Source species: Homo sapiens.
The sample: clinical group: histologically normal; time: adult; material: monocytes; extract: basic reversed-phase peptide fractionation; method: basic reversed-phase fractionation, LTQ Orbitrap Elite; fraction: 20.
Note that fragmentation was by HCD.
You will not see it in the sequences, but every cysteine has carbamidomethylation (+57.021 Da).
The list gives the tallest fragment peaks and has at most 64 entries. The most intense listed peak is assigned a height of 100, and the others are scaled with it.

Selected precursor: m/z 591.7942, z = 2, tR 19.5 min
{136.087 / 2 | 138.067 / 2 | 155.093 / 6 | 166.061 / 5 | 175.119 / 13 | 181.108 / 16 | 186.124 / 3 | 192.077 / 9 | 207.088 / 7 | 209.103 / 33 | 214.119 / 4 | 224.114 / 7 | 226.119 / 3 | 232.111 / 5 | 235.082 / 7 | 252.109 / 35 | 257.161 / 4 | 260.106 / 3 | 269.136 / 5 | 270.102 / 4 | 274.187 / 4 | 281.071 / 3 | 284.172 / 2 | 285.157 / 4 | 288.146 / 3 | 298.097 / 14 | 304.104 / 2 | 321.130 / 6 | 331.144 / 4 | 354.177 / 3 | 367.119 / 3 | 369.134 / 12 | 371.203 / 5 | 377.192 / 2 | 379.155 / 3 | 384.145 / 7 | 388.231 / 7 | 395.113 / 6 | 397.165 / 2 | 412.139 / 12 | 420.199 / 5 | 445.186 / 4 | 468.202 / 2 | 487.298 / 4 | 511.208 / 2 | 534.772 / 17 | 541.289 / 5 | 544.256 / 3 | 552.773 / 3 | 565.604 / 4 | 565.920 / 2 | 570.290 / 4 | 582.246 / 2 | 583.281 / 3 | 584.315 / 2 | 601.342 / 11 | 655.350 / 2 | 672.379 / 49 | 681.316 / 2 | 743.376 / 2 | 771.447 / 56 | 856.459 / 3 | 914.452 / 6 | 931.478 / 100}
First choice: (carb)-AHCVANVNVR - 99%
PTMs: carbamylation on the N-terminus
Formula: C47H79N19O15S
Calculated mass: 1181.5724 Da
Mass error: +1.2 ppm
Share of listed intensity explained: 70%
Protein: Neutrophil elastase (ELANE, P08246)
Protein positions: 69-78
Protein's organism: Homo sapiens
Observed mass: 1181.574 Da
Assigned peaks:
175.119,y(1)
274.187,y(2)
388.231,y(3)
487.298,y(4)
601.342,y(5)
672.379,y(6)
771.447,y(7)
931.478,y(8)
534.772,y(9)^2+
252.109,b(2)
412.139,b(3)
511.208,b(4)
582.246,b(5)
257.161,y(2)-NH3
371.203,y(3)-NH3
584.315,y(5)-NH3
655.350,y(6)-NH3
914.452,y(8)-NH3
224.114,a(2)
384.145,a(3)
583.281,parent-NH3^2+
186.124,NV-CO internal
214.119,NV internal
232.111,CV-CO internal
260.106,CV internal
270.102,HC-CO internal
285.157,VAN internal
298.097,HC internal
331.144,CVA internal
397.165,HCV internal
445.186,CVAN internal
468.202,HCVA internal